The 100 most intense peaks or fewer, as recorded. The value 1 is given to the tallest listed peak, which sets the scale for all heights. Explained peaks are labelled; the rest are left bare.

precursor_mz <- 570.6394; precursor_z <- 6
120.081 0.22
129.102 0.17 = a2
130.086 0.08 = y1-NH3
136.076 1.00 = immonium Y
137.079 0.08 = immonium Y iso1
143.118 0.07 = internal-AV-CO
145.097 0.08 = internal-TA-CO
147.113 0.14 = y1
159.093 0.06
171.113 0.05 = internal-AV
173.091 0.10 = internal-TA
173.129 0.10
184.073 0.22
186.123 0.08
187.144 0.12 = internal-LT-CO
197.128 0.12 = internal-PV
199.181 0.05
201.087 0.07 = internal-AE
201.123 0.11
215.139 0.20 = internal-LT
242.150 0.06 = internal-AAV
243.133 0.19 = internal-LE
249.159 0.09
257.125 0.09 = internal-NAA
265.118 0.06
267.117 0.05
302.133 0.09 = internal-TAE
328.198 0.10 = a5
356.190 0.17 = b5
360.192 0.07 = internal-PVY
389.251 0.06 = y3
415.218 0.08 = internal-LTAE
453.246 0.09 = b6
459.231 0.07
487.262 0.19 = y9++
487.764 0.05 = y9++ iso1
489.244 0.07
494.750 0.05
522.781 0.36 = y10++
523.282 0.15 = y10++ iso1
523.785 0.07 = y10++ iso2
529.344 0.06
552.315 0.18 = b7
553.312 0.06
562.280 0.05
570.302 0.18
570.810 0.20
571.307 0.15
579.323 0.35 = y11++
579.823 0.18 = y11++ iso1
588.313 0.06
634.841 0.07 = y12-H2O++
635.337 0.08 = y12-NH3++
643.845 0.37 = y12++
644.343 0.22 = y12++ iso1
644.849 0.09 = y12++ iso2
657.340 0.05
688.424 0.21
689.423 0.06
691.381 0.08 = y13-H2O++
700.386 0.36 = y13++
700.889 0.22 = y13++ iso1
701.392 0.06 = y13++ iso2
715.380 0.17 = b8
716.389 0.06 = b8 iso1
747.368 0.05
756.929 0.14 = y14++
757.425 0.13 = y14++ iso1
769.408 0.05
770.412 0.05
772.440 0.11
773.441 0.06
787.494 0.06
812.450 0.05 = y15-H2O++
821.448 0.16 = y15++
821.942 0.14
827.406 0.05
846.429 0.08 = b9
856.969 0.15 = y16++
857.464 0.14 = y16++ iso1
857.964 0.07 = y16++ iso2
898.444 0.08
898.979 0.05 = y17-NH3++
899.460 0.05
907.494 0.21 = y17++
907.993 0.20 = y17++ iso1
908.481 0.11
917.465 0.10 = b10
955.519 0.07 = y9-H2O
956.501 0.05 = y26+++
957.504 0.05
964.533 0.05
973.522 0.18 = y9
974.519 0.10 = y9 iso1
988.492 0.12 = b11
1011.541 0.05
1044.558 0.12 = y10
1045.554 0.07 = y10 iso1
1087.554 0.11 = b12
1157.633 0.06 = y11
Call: VGAGAPVYMAAVLEYLTAEILELAGNAARDNKK
ID confidence: firm
Modifications: none
Chemical formula: C152H248N40O47S
Matched intensity: 73%
Cleavages seen: 19 of 32
Measured neutral mass: 3417.793 Da
Order not fixed by the main ion series: V1-A5, L13-L16, G25-D30, N31-K32

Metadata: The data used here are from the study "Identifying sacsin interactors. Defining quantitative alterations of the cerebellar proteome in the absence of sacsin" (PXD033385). The study covers Homo sapiens and Mus musculus. Recorded for this sample: strain: C57BL/6; material: cerebellum; genotype: wild type; extract: whole tissue lysate (8 M urea); method: Orbitrap Exploris 480. Proteolysis: trypsin. Fragmentation method: HCD.